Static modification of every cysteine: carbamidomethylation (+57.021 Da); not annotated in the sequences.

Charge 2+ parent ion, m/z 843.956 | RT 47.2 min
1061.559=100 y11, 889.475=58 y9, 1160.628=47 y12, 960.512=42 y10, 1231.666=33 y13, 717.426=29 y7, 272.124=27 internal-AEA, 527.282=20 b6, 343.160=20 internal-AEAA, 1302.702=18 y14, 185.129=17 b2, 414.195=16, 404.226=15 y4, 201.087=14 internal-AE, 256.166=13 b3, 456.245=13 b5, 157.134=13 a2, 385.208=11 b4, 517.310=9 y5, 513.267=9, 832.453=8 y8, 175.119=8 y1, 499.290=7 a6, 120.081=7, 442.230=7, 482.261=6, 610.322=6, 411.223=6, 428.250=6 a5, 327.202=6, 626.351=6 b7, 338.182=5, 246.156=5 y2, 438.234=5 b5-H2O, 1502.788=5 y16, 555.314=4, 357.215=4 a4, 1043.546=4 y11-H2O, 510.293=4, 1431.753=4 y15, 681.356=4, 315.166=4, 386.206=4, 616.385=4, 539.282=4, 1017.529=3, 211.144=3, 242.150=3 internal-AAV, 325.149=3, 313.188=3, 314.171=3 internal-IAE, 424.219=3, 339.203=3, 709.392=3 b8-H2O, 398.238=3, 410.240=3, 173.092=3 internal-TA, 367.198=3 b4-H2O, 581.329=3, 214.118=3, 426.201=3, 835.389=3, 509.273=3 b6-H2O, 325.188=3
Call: AIAEAAVTAGDTVIGTAR (confidence 99%)
Theoretical neutral mass: 1685.8948 Da
Explained intensity: 81%
Protein: 3-ketoacyl-acyl carrier protein oxidoreductase (Partial match) (FRAAL3642, Q0RJM7)
Residues: 143-160

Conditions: Organism: Frankia alni ACN14a. The sample: strain: ACN14a. The protein sample was treated with trypsin for digestion. The instrument was Q Exactive.